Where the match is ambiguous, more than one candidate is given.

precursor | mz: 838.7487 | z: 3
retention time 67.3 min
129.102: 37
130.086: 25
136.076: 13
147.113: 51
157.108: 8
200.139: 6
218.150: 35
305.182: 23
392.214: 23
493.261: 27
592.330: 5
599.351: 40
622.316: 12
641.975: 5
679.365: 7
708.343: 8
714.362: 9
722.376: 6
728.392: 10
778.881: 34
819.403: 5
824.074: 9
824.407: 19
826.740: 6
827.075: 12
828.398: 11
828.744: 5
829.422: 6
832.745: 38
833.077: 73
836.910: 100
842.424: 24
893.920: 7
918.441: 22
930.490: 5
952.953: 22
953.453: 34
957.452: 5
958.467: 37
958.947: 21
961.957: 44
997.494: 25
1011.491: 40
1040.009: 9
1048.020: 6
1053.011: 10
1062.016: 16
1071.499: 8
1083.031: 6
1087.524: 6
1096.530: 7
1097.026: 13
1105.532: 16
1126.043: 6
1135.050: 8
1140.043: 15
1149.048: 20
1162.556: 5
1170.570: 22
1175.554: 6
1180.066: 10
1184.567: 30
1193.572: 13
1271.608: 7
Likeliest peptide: RTLLDETEERSLNDYSVTSSAK (firm, 99%)
Mods: none
Elemental formula: C104H172N30O42
Cleavages seen: 15 of 21
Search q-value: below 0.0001
Protein: Lamin-C-like (LOC113501742, A0A7E5WDM1)
Location: 451-472
Measured neutral mass: 2513.224 Da
Peak labels: 129.10 y1-H2O; 130.09 y1-NH3; 136.08 immonium Y; 147.11 y1; 200.14 y2-H2O; 218.15 y2; 305.18 y3; 392.21 y4; 493.26 y5; 592.33 y6; 599.35 b5; 622.32 b10^2; 679.37 y7; 714.36 y13^2; 722.38 b12^2; 728.39 b6; 778.88 y14^2; 824.41 y8-H2O; 828.40 b14-NH3^2; 832.75 p-H2O^3; 833.08 p-NH3^3; 836.91 b14^2; 842.42 y8; 893.92 y16^2; 918.44 b15^2; 952.95 b16-H2O^2; 953.45 b16-H2O^2+i; 957.45 y9; 961.96 b16^2; 1011.49 b17^2; 1053.01 b18-H2O^2; 1062.02 b18^2; 1071.50 y10; 1087.52 b9; 1096.53 b19-H2O^2; 1097.03 b19-NH3^2; 1105.53 b19^2; 1140.04 b20-H2O^2; 1149.05 b20^2; 1170.57 y21-H2O^2; 1175.55 b21-H2O^2; 1271.61 y12

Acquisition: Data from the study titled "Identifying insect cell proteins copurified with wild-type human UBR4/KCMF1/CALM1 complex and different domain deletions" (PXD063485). The sample is from Trichoplusia ni. Experimental condition: strain: High Five cells; material: purified recombinant human UBR4/KCMF1/CALM1 complex with copurified insect proteins; extract: HisTrap affinity and size-exclusion purification. Digested with trypsin. Spectra were recorded on Orbitrap Exploris 480 using HCD fragmentation.